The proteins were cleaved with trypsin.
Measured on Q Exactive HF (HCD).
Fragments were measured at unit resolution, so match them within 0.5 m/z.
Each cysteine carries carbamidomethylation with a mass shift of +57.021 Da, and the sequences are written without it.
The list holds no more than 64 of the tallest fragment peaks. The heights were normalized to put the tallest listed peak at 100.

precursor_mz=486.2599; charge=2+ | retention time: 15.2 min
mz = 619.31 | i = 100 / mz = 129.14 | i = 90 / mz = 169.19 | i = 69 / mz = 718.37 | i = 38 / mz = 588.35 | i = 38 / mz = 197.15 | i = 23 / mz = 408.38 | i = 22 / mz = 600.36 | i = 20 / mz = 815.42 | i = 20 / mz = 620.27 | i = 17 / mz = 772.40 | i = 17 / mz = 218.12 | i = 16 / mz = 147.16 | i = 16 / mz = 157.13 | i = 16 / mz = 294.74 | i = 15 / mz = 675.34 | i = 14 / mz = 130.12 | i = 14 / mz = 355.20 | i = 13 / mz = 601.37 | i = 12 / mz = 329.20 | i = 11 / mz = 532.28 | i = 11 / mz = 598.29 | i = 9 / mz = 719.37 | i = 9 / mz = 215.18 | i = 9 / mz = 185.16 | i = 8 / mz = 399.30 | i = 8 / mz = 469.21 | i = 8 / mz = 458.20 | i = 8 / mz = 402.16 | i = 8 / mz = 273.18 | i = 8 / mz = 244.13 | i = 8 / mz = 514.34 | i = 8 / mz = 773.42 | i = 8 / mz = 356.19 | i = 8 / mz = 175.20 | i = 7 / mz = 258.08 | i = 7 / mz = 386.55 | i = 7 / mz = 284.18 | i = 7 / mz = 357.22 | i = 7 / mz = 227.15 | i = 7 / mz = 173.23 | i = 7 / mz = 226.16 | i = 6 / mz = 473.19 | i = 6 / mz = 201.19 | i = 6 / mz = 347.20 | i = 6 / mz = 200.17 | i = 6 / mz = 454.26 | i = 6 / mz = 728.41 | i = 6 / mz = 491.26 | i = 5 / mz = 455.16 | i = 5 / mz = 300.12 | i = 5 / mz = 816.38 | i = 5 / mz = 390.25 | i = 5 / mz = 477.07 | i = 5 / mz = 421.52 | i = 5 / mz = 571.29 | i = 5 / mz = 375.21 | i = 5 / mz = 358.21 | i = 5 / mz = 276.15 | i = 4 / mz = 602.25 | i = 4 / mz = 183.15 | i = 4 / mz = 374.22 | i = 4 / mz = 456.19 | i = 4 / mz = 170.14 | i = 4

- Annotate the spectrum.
  147.16 = y1 +K, 218.12 = y2 +A, 347.20 = y3 +E, 532.28 = y5 +GQ, 619.31 = y6 +S, 718.37 = y7 +V, 815.42 = y8 +P, 408.38 = y8^2+, 157.13 = b2 +GV, 200.17 = y2-18, 201.19 = y2-17, 329.20 = y3-18, 458.20 = y4-17, 514.34 = y5-18, 399.30 = y8-18^2+, 129.14 = a2, 226.16 = a3, 620.27 = y6 isotope, 719.37 = y7 isotope, 816.38 = y8 isotope

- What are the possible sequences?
  GVPVSGQEAK (prob. 0.99)